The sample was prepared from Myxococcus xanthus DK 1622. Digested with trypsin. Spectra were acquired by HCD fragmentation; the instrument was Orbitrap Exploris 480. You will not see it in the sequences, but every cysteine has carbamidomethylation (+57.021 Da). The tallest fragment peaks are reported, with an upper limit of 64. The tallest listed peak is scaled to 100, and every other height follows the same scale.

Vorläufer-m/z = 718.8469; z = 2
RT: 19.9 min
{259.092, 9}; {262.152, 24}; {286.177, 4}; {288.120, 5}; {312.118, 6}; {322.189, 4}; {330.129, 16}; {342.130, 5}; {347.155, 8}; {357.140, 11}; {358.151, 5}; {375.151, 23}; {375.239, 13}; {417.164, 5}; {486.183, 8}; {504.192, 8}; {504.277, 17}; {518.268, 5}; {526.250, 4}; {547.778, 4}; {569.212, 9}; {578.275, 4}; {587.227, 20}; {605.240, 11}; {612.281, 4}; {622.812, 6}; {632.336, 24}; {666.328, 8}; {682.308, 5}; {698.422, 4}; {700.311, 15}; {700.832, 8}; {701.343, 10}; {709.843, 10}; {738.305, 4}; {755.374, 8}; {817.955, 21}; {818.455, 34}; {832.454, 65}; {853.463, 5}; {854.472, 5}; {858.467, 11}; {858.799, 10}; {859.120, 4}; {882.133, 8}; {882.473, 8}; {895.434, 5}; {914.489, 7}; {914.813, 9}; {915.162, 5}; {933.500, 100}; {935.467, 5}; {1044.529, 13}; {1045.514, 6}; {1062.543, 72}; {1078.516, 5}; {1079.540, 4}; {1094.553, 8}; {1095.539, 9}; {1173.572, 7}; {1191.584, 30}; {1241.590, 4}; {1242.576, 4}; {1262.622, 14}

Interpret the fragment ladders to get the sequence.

Taking the precursor at m/z 718.8469 with its charge of 2+, we get a neutral mass of 1435.679 Da.

Start at 19.018 (water plus a proton) and follow the y series from the C-terminus:
y2 262.152: +243.134 = a mass that would fit D + K, or R + S
y3 375.239: +113.087 = L/I
y4 504.277: +129.038 = E
y5 632.336: +128.059 = Q
y7 832.454: +200.118 = a mass that would fit L/I + S, or T + V
y8 933.500: +101.046 = T
y9 1062.543: +129.043 = E
y10 1191.584: +129.041 = E
y11 1262.622: +71.038 = A
Spacing between the final y ion and MH+: 174.06 = a mass that would fit S + S

b series, read from the N-terminus, beginning at a proton (1.007):
b? 375.151: +374.144 = a stretch of undetermined residues
b? 504.192: +129.041 = E
b? 605.240: +101.048 = T

These singly charged ions give only part of the sequence: [gap 174.06]AEET[gap 200.118]QEL[gap 243.134]. Each L may be isoleucine.

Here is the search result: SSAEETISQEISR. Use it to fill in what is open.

- SS: calculated 174.064, observed 174.06
- IS: calculated 200.116, observed 200.118
- SR: calculated 243.133, observed 243.134
Its calculated mass is 1435.679 Da, and the precursor gives 1435.679.

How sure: 99%
Fragment annotation: EE internal = 259.092, y2 = 262.152, SAE internal = 288.120, AEE-18 internal = 312.118, AEE internal = 330.129, a4 = 347.155, b4-18 = 357.140, b4 = 375.151, y3 = 375.239, SAEE internal = 417.164, b5-18 = 486.183, b5 = 504.192, y4 = 504.277, b6-18 = 587.227, b6 = 605.240, y11-18^2 = 622.812, y5 = 632.336, y12-18^2 = 666.328, b7-18 = 700.311, p-18^2 = 709.843, y7 = 832.454, y8 = 933.500, y9-18 = 1044.529, y9-17 = 1045.514, y9 = 1062.543, y10-18 = 1173.572, y10 = 1191.584, y11 = 1262.622